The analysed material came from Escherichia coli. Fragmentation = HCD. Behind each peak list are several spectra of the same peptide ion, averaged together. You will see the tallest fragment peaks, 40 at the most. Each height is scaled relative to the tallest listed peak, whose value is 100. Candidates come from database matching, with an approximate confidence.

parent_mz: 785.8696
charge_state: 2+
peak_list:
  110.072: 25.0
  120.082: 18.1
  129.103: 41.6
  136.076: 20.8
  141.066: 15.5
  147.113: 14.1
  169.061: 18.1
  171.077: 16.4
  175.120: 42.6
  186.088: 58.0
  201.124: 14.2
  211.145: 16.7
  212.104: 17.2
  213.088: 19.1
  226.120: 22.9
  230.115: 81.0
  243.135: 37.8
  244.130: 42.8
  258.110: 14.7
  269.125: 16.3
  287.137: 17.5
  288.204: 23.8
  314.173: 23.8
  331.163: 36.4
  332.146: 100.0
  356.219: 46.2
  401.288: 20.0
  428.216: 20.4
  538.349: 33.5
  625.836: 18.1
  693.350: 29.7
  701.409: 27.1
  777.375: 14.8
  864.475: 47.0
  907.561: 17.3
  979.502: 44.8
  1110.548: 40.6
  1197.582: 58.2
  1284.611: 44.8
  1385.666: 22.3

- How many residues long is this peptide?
  Number of residues: 13.

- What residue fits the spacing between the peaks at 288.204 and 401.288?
  Peak-to-peak difference 113.084; matches leucine or isoleucine (L/I), residue mass 113.084.

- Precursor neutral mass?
  1569.725 Da = 2 × (m/z − 1.00728).

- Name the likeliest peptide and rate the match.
  #1 ANTSSMDYYHLLR (99%)

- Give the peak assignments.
  imm(H) = 110.07, imm(Y) = 136.08, b2-NH3 = 169.06, y1 = 175.12, b2 = 186.09, b3-H2O = 269.13, b3 = 287.14, y2 = 288.20, y3 = 401.29, y4 = 538.35, y5 = 701.41, y6 = 864.48, y7 = 979.50, y8 = 1110.55, y9 = 1197.58, y10 = 1284.61, y11 = 1385.67